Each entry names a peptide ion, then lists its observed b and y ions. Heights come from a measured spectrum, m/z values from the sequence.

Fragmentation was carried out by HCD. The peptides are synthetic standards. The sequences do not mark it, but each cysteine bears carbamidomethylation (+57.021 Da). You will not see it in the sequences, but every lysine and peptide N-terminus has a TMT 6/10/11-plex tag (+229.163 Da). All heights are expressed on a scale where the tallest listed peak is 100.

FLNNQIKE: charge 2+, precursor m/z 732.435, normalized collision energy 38
377.24 100 b1
490.32 44 b2
505.32 74 y2
604.37 36 b3
618.40 38 y3
658.91 29 b7++
718.41 34 b4
846.47 53 b5
860.50 18 y5
959.55 29 b6
974.55 39 y6
1087.63 38 y7

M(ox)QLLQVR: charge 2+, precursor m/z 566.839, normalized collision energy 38
175.12 100 y1
258.17 4 y4++
274.19 12 y2
377.21 7 b1
402.25 11 y3
505.26 16 b2
515.33 15 y4
618.35 20 b3
628.41 16 y5
731.43 15 b4
756.47 34 y6
859.49 15 b5
958.56 3 b6

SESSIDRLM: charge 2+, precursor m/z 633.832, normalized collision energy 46
150.06 12 y1
263.14 8 y2
317.20 20 b1
419.24 52 y3
446.24 33 b2
502.76 8 b7++
533.28 46 b3
534.27 10 y4
620.31 100 b4
733.39 14 b5
734.39 12 y6
821.42 23 y7
848.42 55 b6
950.46 5 y8

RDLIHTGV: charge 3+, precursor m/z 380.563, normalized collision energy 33
118.09 14 y1
175.11 26 y2
193.64 4 b1++
251.15 37 b2++
276.16 8 y3
307.69 29 b3++
364.24 84 b4++
386.27 2 b1
413.21 2 y4
432.77 100 b5++
483.29 4 b6++
501.30 8 b2
511.80 18 b7++
614.38 12 b3
727.47 24 b4

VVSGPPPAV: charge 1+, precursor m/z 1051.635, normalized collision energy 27
286.18 6 y3
329.24 26 b1
383.23 31 y4
428.31 55 b2
480.28 99 y5
515.34 59 b3
537.30 15 y6
572.36 100 b4
624.34 10 y7
669.41 49 b5
723.40 13 y8
766.47 6 b6
934.56 30 b8

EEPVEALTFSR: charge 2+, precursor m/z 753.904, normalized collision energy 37
175.12 39 y1
262.15 9 y2
359.21 59 b1
409.22 9 y3
488.26 83 b2
510.27 12 y4
585.31 13 b3
623.35 8 y5
684.38 28 b4
694.39 40 y6
813.42 58 b5
823.43 12 y7
884.46 57 b6
922.50 6 y8
997.54 23 b7
1019.55 100 y9
1098.59 13 b8
1148.59 34 y10
1245.66 2 b9

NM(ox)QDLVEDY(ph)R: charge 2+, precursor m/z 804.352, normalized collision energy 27
175.12 7 y1
344.21 6 b1
418.15 100 y2
491.25 2 b2
533.18 10 y3
619.31 3 b3
662.22 4 y4
734.33 24 b4
761.29 4 y5
847.42 4 b5
874.37 22 y6
946.49 7 b6
1075.53 6 b7
1190.56 39 b8
1264.49 2 y9

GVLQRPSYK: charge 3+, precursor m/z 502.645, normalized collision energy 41
287.19 21 b1
362.22 9 y4++
376.28 39 y1
386.26 87 b2
392.26 26 b5++
440.27 4 y5++
440.78 3 b6++
484.30 4 b7++
499.34 71 b3
504.30 3 y6++
539.34 36 y2
560.84 8 y7++
565.83 5 b8++
610.37 7 y8++
626.37 53 y3
627.40 40 b4
723.42 100 y4
783.50 2 b5
1130.65 1 b8

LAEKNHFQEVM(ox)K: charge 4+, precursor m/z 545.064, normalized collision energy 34
311.69 1 y3++
343.25 6 b1
376.28 25 y1
384.57 24 b6+++
414.29 5 b2
433.59 8 b7+++
450.80 19 b4++
476.28 15 b8+++
507.82 100 b5++
519.29 9 b9+++
523.31 18 y2
543.33 5 b3
576.35 57 b6++
622.38 5 y3
649.88 11 b7++
713.91 3 b8++
751.42 5 y4
778.44 3 b9++
879.48 2 y5
1014.63 3 b5